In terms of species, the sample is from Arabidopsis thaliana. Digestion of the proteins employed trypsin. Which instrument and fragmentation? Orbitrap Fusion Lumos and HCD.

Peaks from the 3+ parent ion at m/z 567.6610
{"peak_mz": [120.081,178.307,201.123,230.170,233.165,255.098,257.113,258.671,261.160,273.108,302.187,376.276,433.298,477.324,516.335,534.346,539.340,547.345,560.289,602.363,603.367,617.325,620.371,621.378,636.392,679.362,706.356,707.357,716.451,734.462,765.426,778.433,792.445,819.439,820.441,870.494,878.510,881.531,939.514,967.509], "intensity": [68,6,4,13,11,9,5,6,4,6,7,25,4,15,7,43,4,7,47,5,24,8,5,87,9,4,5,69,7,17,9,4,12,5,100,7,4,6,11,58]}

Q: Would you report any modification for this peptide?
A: Yes. Reportable: a TMT 6/10/11-plex tag on the N-terminus and a TMT 6/10/11-plex tag on K11.

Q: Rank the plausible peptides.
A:
#1 [+229.1629]-SQDFLFISGTK[+229.1629] (99%)

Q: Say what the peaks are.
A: y1 +K[+229.1629] (376.28), y2 +T (477.32), y3 +G (534.35), y4 +S (621.38), y5 +I (734.46), y6 +F (881.53), b3 +[+229.1629]-SQD (560.29), b4 +F (707.36), b5 +L (820.44), b6 +F (967.51), y3-H2O (516.34), y3-H2O^2 (258.67), y4-H2O (603.37), y4-H2O^2 (302.19), y5-H2O (716.45), a4 (679.36), a5 (792.45), a6 (939.51), int IS (201.12), int FL-CO (233.17), int FL (261.16), imm. F (120.08), whole tag (230.17)

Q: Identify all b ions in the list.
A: b3, b4, b5 and b6.